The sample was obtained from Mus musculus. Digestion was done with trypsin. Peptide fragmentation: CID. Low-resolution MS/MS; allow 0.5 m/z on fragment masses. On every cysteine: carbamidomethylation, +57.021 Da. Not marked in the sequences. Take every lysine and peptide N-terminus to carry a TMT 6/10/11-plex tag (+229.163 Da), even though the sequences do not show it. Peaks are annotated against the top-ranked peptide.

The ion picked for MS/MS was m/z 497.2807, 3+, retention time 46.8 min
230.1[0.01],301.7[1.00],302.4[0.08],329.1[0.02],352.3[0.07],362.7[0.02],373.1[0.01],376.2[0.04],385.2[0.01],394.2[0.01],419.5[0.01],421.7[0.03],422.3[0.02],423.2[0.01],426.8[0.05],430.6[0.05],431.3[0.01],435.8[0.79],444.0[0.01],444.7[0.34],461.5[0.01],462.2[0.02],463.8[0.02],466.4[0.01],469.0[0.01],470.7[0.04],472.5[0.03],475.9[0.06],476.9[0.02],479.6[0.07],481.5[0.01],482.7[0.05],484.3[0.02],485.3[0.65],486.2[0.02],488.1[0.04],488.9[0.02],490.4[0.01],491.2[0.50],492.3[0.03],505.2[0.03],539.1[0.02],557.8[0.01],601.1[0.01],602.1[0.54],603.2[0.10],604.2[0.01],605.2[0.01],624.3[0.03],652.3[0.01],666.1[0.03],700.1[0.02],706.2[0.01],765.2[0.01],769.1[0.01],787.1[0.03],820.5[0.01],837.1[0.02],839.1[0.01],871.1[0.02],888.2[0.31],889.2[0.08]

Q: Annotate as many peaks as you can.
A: 301.7 (y3^2), 352.3 (y4^2), 376.2 (y1), 435.8 (b6-H2O^2), 444.7 (b6^2), 488.1 (y2-NH3), 491.2 (prec-H2O^3), 505.2 (y2), 602.1 (y3), 603.2 (y3+i), 787.1 (b5), 888.2 (b6), 889.2 (b6+i)

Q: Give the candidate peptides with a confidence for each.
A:
1. LNENSTPEK (prob. 0.98)